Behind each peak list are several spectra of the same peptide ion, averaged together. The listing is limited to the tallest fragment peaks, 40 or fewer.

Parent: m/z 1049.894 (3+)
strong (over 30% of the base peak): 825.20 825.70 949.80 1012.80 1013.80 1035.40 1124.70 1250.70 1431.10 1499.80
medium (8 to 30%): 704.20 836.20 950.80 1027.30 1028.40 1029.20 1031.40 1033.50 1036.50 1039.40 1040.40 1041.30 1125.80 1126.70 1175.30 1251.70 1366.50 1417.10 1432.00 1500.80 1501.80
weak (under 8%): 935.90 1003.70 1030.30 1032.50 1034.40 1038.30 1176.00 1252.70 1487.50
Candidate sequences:
1) VLTLSERPLDFLDLERPPPTPQSEEIR | 90%
Calculated mass: 3146.6612 Da; Backbone bonds with an ion: 9 of 26; Source protein: Mitochondrial fission factor (Mff, Q4KM98); Position in protein: 93-119; Protein's organism: Rattus norvegicus; Order not shown by the fragments: V1-E6, P8-D10, F11-D13, L14-E15, P17-E24
Ion assignments:
ion	m/z
y17++	1012.80
y14++	825.20
b10	1124.70
b25++	1431.10
y11	1250.70
b16++	949.80
b13	1499.80
b10 iso1	1125.80
b13 iso1	1500.80
y11 iso1	1251.70
y21+++	836.20
y12++	704.20
y20++	1175.30
b24++	1366.50
y17-H2O++	1003.70
b26++	1487.50

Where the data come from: The sample comes from Rattus norvegicus. The data were collected using CID fragmentation. Low-resolution MS/MS; allow 0.5 m/z on fragment masses.